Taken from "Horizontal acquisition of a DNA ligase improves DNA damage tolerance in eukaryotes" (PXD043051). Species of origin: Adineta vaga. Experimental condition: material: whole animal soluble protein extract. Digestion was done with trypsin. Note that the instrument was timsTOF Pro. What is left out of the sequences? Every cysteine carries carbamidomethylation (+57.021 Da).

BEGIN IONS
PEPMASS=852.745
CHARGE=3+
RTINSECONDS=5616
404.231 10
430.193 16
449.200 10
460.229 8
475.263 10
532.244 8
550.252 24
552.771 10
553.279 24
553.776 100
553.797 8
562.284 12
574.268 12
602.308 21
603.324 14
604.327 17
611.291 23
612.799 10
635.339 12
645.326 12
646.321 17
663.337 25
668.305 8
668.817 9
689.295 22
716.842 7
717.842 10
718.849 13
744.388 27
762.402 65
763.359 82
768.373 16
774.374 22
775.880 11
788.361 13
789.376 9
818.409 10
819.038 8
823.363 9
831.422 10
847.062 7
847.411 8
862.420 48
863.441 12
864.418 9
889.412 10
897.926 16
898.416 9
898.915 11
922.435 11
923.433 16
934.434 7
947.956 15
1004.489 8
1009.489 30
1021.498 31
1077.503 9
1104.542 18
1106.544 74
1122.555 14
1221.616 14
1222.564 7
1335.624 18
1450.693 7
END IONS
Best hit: LGYDTIVCVTVNDPFVCQAWAK (0.99)
Modifications: only the fixed ones
Elemental formula: C115H174N28O34S2
Precursor neutral mass: 2555.213 Da
Order not fixed by the main ion series: L1-D4, W20-K22
Fragment ions:
553.776 → y9^2+
763.359 → y6
1106.544 → y9
762.402 → b7
862.420 → y7
1021.498 → b9
1009.489 → y8
744.388 → b7-H2O
663.337 → b6
550.252 → b5
611.291 → y10^2+
1104.542 → b10-H2O
1335.624 → y11
430.193 → TVND internal
768.373 → y13^2+
897.926 → y15^2+
1122.555 → b10
1221.616 → b11
603.324 → y5
635.339 → a6
645.326 → b6-H2O
922.435 → b8
717.842 → y12^2+
449.200 → b4
404.231 → y3
889.412 → y15-NH3^2+
475.263 → y4
532.244 → b5-H2O
668.305 → y11^2+
1450.693 → b13
847.062 → precursor-NH3^3+